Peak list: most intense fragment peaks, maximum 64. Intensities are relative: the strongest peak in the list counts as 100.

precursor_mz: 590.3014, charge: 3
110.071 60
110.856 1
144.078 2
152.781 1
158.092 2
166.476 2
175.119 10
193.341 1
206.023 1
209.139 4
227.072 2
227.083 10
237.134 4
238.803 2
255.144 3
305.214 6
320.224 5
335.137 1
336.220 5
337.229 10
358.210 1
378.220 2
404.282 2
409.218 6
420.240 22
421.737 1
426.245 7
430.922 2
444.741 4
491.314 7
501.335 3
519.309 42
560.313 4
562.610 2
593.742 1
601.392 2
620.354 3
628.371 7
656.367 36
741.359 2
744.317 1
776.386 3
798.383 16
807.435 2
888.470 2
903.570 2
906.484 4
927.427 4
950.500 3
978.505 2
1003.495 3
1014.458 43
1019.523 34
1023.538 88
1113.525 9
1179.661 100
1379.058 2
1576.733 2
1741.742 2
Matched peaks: y1 = 175.119, y4 = 426.245, y7 = 741.359, y8 = 798.383, y9 = 927.427, y10 = 1014.458, y11 = 1113.525, b1 = 420.240, b2 = 519.309, b3 = 656.367, b4++ = 378.220, b5++ = 421.737, y1-NH3 = 158.092, y2-NH3 = 255.144, y4-NH3 = 409.218, a2 = 491.314, a3 = 628.371, internal-VH-CO = 209.139, internal-VH = 237.134, H immonium = 110.071, cleaved tag = 305.214
Proposed peptides:
- (tmtpro)-DVHVSEGSNNPGPR	0.99
Mods: a TMTpro tag on the N-terminus; Mass error: -0.1 ppm; Backbone bonds with an ion: 9 of 13; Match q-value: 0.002; Residues whose order the peaks leave open: S8-N10, P11-P13

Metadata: Peptides were produced with trypsin as the protease. The mass spectrometer was Orbitrap Exploris 480. Fragment m/z values are singly charged equivalents where a charge could be assigned, and as recorded otherwise.